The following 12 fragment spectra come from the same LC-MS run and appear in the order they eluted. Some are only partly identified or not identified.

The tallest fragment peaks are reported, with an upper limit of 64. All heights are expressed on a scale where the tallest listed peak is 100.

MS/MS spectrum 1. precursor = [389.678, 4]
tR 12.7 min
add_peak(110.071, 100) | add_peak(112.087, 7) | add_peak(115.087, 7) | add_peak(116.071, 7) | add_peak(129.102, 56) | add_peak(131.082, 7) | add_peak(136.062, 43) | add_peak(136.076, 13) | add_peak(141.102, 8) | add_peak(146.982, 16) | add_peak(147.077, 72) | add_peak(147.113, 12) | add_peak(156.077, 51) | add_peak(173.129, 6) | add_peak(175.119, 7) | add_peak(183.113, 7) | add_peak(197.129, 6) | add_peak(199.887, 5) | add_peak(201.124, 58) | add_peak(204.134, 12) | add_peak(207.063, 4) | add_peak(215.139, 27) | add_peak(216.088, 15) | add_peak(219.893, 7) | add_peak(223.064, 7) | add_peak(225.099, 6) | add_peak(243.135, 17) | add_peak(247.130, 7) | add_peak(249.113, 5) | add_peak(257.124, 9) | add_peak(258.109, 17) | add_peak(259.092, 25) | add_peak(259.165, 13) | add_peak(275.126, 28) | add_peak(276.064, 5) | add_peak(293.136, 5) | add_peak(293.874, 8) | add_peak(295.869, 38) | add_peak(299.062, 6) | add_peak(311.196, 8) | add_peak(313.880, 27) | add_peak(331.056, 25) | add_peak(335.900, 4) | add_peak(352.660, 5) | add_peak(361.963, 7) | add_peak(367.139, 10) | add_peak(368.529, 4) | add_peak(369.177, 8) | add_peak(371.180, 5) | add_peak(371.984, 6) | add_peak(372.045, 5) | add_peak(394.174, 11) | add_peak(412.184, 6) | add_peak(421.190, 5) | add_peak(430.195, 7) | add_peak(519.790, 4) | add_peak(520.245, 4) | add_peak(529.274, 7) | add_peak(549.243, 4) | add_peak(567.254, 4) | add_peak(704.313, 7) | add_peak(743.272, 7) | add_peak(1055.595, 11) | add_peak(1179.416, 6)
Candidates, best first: unidentified
Observed mass: 1554.683 Da

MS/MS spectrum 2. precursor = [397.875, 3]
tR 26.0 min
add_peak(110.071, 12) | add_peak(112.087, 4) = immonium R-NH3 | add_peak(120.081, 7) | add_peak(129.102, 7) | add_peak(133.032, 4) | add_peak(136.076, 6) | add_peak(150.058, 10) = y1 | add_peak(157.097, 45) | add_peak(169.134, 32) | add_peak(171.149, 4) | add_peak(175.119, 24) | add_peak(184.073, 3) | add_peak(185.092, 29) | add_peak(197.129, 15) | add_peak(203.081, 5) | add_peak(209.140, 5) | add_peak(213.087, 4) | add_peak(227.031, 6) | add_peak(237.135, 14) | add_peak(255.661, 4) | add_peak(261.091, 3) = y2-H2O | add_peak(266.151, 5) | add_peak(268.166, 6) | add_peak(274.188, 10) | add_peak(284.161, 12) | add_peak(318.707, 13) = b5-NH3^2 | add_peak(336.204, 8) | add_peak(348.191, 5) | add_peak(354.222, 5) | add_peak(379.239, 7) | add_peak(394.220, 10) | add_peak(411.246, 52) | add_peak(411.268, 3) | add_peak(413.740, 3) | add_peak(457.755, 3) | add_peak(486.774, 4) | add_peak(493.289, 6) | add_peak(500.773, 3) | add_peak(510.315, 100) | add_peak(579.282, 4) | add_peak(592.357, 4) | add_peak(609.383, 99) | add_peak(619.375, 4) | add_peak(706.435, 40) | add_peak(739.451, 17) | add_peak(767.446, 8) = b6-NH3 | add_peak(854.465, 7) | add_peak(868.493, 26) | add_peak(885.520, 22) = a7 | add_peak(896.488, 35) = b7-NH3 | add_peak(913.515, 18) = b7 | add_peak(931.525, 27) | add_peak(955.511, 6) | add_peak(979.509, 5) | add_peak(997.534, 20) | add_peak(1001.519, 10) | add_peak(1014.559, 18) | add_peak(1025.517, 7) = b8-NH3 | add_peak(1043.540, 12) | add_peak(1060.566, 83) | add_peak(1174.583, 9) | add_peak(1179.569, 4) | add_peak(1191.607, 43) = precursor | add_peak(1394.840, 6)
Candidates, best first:
#1 RLRARMEEM, 70%
Observed mass: 1190.603 Da

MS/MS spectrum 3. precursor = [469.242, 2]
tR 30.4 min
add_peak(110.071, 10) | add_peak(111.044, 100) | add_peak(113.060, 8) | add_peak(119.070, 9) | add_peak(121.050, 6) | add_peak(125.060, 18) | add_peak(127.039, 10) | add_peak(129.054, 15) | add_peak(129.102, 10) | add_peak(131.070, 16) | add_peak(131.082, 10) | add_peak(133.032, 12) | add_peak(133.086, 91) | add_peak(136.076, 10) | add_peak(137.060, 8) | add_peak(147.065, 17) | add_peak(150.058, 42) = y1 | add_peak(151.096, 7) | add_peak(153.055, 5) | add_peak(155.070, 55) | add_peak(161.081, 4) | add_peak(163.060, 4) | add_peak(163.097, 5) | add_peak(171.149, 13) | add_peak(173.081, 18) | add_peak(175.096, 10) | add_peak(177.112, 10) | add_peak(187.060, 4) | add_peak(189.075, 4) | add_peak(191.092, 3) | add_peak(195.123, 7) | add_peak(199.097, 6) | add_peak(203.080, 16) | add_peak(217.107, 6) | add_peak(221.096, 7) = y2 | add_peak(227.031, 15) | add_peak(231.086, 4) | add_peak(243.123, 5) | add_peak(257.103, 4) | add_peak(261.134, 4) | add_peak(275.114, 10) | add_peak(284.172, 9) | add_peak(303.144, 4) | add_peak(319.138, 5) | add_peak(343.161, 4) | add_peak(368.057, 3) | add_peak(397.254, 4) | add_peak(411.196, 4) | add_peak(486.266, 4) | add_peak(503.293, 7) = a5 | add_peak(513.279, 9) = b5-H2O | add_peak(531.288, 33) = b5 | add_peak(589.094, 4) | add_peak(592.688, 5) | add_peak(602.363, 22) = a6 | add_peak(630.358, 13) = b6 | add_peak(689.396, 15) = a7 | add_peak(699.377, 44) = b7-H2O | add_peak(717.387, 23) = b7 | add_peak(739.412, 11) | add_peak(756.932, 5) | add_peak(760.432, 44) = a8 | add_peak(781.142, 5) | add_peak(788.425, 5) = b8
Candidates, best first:
#1 RLSSSVSAM, 85%
Matched intensity: 29%
Protein: CLIP-associating protein 2 (CLASP2, O75122)
Observed mass: 936.469 Da

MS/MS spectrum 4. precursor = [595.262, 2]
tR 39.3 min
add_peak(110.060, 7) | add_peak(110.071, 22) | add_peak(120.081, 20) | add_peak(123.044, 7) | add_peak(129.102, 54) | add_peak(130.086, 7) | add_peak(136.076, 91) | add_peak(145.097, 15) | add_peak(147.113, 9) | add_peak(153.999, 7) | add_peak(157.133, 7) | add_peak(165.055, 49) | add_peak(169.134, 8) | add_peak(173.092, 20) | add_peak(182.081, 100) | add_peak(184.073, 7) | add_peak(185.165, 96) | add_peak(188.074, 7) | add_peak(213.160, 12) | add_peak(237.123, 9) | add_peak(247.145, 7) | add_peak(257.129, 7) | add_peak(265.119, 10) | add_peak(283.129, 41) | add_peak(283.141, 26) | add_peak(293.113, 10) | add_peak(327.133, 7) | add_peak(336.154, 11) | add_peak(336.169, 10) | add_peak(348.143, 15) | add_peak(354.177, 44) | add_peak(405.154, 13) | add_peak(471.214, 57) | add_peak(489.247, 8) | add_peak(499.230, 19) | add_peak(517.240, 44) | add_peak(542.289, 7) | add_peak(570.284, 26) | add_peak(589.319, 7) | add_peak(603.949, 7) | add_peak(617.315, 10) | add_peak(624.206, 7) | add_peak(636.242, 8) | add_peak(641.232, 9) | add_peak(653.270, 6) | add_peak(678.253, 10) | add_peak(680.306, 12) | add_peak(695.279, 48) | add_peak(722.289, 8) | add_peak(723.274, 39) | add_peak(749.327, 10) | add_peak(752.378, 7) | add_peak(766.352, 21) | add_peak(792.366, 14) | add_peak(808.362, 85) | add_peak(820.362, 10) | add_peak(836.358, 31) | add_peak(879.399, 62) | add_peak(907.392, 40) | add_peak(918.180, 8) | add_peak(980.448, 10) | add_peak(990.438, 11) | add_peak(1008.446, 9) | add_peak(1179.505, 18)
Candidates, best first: unassigned
Observed mass: 1188.509 Da

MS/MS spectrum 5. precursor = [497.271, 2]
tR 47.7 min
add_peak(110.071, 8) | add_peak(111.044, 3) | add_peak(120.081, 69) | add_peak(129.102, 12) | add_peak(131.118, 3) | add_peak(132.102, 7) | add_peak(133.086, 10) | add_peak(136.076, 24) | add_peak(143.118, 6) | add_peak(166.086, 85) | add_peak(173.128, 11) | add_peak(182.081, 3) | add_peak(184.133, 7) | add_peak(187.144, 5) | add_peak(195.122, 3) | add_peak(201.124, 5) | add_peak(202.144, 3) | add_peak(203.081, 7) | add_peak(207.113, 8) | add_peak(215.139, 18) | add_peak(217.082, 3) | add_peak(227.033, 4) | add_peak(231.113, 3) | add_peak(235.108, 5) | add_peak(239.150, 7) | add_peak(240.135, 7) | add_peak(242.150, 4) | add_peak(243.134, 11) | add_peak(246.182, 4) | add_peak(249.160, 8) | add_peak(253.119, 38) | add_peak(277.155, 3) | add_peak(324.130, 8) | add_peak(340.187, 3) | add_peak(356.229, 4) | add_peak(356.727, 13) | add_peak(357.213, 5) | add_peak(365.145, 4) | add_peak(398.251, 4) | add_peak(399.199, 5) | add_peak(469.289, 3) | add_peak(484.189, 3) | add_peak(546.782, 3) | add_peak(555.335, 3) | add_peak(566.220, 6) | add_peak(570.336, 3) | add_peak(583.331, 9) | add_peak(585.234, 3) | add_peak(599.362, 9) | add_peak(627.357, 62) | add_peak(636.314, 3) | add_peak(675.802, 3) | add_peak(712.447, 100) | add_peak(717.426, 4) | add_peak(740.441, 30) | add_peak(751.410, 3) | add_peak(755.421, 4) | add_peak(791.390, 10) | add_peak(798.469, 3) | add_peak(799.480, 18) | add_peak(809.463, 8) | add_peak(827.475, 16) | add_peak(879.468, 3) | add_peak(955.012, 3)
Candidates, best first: none found
Observed mass: 992.527 Da

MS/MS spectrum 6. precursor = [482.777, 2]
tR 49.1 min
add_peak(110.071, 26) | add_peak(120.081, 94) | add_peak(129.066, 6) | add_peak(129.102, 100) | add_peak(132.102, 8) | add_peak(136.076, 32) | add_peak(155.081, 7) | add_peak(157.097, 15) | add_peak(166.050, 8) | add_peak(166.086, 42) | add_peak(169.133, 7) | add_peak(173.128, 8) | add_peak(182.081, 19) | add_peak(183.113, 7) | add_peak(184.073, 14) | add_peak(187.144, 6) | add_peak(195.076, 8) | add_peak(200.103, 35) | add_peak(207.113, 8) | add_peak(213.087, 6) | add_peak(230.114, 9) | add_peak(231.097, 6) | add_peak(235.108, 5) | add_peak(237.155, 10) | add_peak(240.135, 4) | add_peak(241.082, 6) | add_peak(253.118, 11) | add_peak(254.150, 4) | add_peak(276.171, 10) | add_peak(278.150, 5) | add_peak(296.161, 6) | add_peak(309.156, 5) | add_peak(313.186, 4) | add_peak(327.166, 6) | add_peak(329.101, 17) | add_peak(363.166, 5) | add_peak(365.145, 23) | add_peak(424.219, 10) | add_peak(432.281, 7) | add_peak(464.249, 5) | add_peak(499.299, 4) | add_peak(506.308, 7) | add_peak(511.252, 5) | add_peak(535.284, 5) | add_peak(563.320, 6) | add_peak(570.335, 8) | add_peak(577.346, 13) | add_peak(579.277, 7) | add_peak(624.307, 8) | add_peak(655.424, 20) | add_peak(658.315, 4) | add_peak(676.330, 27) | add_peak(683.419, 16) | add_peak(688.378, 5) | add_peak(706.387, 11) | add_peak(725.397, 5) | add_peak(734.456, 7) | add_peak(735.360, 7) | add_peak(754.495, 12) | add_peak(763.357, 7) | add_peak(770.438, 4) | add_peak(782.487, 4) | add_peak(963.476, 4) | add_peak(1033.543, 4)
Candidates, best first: unassigned
Observed mass: 963.539 Da

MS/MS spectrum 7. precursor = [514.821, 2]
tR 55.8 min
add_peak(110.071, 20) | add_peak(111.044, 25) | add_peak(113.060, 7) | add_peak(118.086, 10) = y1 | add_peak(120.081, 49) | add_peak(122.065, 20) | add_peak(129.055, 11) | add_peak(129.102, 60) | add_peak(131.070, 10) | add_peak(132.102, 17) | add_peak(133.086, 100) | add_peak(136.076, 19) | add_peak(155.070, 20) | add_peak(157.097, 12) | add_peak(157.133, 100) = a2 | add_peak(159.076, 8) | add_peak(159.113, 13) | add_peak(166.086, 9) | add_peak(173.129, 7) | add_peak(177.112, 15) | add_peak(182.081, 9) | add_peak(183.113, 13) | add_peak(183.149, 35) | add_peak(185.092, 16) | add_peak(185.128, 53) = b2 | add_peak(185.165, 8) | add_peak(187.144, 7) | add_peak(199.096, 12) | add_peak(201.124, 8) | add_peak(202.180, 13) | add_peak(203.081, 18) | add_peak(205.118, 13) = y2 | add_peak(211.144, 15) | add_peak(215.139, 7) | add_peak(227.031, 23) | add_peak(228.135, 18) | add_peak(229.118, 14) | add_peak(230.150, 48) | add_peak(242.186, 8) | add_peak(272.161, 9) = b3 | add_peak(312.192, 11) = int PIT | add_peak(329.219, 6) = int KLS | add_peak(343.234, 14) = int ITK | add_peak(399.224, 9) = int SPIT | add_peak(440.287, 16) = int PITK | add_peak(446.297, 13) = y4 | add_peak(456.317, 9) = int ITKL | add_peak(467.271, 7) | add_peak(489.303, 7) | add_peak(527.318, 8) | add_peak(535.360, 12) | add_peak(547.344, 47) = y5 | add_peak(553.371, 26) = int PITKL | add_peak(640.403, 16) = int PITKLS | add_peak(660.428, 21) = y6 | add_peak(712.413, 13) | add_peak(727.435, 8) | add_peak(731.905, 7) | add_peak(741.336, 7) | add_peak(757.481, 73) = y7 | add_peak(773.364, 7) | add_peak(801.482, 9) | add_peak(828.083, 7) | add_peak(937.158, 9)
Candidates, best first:
#1 ALSPITKLSV, 98%
Matched intensity: 36%
Protein: Nuclear pore complex protein Nup133 (NUP133, Q8WUM0)
Observed mass: 1027.627 Da

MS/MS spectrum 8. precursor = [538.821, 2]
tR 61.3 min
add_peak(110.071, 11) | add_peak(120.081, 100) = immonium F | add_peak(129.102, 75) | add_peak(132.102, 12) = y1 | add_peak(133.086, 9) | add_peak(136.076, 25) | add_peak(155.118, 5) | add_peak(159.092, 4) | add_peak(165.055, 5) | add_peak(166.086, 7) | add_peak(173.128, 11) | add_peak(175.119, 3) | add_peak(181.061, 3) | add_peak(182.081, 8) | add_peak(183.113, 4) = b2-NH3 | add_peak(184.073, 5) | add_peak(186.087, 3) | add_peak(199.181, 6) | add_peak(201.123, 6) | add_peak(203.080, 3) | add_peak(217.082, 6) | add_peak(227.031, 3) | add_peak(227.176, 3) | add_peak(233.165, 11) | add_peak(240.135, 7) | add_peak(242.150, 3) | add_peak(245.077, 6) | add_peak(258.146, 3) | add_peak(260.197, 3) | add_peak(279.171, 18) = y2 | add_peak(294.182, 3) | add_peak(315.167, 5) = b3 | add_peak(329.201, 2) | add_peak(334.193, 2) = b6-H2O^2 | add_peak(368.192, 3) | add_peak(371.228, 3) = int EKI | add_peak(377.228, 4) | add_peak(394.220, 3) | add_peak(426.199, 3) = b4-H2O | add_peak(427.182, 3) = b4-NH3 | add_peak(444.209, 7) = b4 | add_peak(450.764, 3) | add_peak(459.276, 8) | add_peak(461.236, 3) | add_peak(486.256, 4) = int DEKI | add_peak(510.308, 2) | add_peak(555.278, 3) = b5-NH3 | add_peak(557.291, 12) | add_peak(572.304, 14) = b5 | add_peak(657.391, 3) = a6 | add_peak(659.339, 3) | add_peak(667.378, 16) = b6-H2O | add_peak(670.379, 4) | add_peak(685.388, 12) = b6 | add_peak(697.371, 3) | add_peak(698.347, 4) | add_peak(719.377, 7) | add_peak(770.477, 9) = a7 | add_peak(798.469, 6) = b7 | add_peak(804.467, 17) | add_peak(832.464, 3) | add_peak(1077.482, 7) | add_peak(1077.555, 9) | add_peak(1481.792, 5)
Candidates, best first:
#1 KADEKIIFL, 95%
Matched intensity: 40%
Protein: Intraflagellar transport protein 80 homolog (IFT80, Q9P2H3)
Observed mass: 1075.627 Da

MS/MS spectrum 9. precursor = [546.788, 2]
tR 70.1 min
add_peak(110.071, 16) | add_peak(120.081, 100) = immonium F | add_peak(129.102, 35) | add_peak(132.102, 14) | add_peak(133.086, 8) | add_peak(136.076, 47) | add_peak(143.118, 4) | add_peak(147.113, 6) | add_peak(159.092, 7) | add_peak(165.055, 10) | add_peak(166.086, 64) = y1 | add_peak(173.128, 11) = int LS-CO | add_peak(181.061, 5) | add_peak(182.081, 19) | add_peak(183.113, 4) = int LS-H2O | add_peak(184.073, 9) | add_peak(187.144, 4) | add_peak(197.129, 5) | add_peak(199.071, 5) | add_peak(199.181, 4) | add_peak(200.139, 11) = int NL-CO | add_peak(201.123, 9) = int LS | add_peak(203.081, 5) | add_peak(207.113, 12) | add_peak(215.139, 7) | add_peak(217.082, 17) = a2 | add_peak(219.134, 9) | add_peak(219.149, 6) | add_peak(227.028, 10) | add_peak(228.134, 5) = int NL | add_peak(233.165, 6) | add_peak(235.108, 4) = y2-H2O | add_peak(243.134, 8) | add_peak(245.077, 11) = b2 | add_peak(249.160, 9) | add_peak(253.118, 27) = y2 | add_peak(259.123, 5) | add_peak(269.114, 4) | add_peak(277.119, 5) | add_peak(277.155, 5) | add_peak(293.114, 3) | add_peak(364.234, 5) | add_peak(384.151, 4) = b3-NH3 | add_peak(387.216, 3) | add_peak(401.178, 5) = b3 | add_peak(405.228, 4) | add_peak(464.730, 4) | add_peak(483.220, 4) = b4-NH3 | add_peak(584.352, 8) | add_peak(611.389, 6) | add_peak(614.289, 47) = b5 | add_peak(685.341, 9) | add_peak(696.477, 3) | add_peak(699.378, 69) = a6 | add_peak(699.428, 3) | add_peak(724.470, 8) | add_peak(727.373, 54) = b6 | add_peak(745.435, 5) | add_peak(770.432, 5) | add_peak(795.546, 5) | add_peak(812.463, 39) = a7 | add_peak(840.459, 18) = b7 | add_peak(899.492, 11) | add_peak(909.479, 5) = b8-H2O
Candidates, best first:
#1 DERVNLLSF, 95%
Matched intensity: 57%
Protein: Alpha-aminoadipic semialdehyde dehydrogenase (ALDH7A1, P49419)
Observed mass: 1091.561 Da

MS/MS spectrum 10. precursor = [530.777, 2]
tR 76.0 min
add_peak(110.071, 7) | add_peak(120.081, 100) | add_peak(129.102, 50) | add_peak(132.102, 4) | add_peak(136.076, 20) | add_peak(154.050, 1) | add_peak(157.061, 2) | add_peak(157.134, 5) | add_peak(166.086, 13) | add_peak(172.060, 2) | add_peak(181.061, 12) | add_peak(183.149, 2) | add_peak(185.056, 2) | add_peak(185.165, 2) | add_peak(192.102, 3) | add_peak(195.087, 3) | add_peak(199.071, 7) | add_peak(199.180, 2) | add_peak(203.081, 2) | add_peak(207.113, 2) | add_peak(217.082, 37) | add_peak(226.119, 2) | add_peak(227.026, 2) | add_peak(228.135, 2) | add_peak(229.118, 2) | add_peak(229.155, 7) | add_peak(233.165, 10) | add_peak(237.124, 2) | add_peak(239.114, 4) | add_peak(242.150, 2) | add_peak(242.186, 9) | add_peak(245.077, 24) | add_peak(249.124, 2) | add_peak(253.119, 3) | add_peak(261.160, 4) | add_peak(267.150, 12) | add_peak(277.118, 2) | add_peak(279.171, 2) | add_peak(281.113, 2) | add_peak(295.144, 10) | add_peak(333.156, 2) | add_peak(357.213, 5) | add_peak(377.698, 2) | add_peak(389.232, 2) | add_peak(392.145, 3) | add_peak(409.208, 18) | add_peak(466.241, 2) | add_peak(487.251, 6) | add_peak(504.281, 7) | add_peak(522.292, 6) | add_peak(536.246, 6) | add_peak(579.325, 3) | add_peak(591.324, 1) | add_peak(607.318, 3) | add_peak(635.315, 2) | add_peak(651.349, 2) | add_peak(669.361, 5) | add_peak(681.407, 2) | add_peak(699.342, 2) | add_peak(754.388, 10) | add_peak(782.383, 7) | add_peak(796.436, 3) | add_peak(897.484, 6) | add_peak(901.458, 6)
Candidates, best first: unassigned
Observed mass: 1059.539 Da

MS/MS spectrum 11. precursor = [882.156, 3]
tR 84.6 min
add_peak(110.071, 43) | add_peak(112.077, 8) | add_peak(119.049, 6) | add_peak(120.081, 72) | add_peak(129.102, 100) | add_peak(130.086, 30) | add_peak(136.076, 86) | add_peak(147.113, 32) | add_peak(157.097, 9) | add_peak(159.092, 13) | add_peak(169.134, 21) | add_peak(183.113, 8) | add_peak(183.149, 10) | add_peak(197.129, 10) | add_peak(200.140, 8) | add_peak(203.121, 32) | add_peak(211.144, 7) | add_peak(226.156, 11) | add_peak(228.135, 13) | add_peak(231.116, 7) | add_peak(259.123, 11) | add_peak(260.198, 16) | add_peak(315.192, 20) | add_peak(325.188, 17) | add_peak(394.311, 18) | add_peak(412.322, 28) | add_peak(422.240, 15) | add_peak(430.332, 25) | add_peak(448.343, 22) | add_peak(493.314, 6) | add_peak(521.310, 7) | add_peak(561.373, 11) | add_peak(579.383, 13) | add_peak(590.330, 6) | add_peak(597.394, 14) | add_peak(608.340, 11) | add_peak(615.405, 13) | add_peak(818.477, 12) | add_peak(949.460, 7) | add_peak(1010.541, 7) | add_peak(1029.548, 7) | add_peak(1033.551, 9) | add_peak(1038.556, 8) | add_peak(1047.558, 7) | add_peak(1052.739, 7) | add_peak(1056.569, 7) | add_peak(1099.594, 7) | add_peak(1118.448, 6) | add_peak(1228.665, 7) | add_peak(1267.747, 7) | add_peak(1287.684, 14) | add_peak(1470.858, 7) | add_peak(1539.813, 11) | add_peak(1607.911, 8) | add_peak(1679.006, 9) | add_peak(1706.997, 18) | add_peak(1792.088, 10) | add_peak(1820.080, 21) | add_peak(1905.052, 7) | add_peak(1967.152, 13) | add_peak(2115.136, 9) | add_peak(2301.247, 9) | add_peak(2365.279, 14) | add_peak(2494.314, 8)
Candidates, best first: not identified
Observed mass: 2643.446 Da

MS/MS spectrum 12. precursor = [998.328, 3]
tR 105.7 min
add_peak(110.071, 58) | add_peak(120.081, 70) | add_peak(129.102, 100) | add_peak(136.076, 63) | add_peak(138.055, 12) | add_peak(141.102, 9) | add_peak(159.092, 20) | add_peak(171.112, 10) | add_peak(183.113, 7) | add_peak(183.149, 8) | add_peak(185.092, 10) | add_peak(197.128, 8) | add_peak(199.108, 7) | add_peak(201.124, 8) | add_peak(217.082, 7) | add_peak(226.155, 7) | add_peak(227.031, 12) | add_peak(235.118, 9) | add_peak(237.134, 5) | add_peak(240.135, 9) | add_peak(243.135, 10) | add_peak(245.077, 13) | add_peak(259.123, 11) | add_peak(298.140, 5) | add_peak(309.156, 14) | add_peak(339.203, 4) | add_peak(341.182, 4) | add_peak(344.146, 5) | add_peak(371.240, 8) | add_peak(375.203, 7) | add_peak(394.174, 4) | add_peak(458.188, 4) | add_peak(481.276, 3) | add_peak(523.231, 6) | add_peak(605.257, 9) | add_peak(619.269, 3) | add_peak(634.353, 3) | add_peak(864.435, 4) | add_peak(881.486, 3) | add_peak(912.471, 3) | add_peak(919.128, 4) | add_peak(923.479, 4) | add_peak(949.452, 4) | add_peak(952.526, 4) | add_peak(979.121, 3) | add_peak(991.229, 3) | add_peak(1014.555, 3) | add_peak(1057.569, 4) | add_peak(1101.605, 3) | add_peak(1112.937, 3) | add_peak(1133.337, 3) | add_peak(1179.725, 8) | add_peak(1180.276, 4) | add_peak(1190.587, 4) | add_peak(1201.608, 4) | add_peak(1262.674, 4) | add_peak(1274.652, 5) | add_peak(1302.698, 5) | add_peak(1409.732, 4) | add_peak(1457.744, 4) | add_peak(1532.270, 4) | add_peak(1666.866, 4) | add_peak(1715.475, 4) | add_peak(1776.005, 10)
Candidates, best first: not identified
Observed mass: 2991.962 Da

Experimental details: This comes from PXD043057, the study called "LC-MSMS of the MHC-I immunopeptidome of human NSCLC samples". The sample under study is from Homo sapiens. Recorded for this sample: material: lung tumor tissue; clinical group: non-small cell lung carcinoma; extract: MHC class I immunoprecipitation (W6/32), eluted peptides. Protease: none. Instrument used: orbitrap.